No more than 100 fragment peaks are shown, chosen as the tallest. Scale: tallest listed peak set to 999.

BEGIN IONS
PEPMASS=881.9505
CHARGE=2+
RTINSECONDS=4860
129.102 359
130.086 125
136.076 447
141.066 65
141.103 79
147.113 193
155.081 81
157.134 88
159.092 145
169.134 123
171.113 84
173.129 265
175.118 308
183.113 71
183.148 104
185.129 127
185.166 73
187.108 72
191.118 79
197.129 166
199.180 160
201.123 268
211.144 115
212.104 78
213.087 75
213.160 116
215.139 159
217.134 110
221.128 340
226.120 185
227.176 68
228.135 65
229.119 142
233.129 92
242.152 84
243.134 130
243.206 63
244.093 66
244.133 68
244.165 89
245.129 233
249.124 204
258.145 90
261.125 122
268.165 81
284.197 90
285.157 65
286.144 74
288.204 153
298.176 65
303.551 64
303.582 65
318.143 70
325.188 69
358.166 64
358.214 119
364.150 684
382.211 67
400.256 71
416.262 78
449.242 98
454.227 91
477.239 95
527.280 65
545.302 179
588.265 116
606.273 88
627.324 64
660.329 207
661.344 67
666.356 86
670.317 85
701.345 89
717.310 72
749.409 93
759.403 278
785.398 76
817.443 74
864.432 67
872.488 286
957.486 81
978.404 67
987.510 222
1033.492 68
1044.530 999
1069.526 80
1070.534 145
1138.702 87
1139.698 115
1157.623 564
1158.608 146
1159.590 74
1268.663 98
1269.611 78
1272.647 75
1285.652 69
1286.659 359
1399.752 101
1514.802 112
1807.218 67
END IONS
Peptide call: TFDIQ(deam)LGDIVDEIQR
Match confidence: firm, 98%
Other candidates: none found
Mods: deamidation on Q5; Elemental formula: C77H123N19O28; Calculated monoisotopic mass: 1761.8785 Da; Mass error: +4.5 ppm; Matched intensity: 39%; Bond coverage: 12 of 14; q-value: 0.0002; Protein match: Peroxisomal bifunctional enzyme (EHHADH, A0AAA9SND8); Protein's organism: Bos taurus; Precursor neutral mass: 1761.886 Da; Order taken from the database: T1-F2, I13-Q14
Labelled peaks:
y9 1044.530
b3 364.150
y10 1157.623
y11 1286.659
a2 221.128
y1 175.118
y7 872.488
y6 759.403
y8 987.510
y5 660.329
b2 249.124
y4 545.302
b5-H2O 588.265
y12 1399.752
y11-H2O 1268.663
a4 449.242
b4 477.239
b6-H2O 701.345
b5 606.273
y11-NH3 1269.611
y3 416.262

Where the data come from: The sample was obtained from Bos taurus. Sample details: strain: German Holstein; material: kidney cortex and medulla; medium: total mixed ration, 15% crude protein. The peptides result from digestion with trypsin. Instrument | Q Exactive HF.